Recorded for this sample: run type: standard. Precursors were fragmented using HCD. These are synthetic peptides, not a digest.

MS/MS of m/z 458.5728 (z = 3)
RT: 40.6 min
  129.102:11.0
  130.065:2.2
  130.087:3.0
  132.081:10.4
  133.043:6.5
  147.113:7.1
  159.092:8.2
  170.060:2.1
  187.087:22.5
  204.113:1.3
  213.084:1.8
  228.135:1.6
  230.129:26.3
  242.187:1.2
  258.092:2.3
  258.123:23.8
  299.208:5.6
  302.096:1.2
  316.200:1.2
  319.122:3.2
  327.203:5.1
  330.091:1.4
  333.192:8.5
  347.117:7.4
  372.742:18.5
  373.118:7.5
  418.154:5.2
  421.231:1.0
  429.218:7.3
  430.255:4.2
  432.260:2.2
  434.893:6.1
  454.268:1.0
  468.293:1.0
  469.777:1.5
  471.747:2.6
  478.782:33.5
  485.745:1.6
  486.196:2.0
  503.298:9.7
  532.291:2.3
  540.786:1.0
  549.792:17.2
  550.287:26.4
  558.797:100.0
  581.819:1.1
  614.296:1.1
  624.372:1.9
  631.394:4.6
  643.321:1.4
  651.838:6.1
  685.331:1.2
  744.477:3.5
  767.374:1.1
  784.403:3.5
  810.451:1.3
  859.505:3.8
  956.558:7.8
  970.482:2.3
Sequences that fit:
  AWC(+57.02)PDLKAVWK: 99%
Mods: carbamidomethylation on C3
Monoisotopic mass: 1372.6962 Da
Precursor mass error: +0.3 ppm
Bond coverage: 10 of 10
Measured neutral mass: 1372.697 Da
Residues whose order the peaks leave open: none
Fragment assignments:
m/z 558.797: y(9)^2
m/z 478.782: y(8)^2
m/z 550.287: y(9)-NH3^2
m/z 230.129: a(2)
m/z 258.123: b(2)
m/z 372.742: y(6)^2
m/z 549.792: y(9)-H2O^2
m/z 129.102: y(1)-H2O
m/z 503.298: y(4)
m/z 333.192: y(2)
m/z 159.092: immonium W
m/z 956.558: y(8)
m/z 373.118: int C(+57.02)PD
m/z 347.117: int WC(+57.02)
m/z 147.113: y(1)
m/z 133.043: immonium C(cam)
m/z 434.893: y(10)^3
m/z 651.838: y(10)^2
m/z 299.208: int KAV
m/z 418.154: b(3)
m/z 631.394: y(5)
m/z 430.255: y(7)^2
m/z 859.505: y(7)
m/z 744.477: y(6)
m/z 319.122: int WC(+57.02)-CO
m/z 130.087: y(1)-NH3
m/z 258.092: int C(+57.02)P
m/z 432.260: y(3)
m/z 624.372: int PDLKAV
m/z 469.777: y(8)-H2O^2
m/z 643.321: y(10)-NH3^2
m/z 316.200: y(5)^2
m/z 242.187: int LK
m/z 454.268: int PDLK